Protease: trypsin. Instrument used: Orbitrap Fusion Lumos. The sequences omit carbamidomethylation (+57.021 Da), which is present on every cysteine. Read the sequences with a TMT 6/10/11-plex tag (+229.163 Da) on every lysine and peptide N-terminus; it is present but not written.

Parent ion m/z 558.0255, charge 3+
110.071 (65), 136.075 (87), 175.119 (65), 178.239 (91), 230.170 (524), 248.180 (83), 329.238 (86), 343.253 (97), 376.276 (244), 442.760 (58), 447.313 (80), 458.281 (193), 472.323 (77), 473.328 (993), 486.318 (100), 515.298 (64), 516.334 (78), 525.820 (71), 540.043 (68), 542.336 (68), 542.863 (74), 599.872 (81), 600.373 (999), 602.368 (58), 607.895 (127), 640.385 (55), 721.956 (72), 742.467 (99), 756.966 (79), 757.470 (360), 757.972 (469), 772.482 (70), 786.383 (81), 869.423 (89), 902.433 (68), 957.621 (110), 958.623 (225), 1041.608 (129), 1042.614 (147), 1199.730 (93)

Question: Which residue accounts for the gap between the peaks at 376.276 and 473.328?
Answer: Observed 97.052, residue mass 97.053, matched to proline (P).

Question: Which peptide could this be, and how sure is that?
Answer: LN(deam)GKVIDPK, probability 0.99

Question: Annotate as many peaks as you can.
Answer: 600.373 -> b7 2+ | 473.328 -> y2 | 230.170 -> whole tag | 376.276 -> y1 | 458.281 -> b2 | 607.895 -> y7 2+ | 486.318 -> b5 2+ | 343.253 -> b1 | 1199.730 -> b7 | 542.863 -> b6 2+ | 515.298 -> b3 | 640.385 -> b8-NH3 2+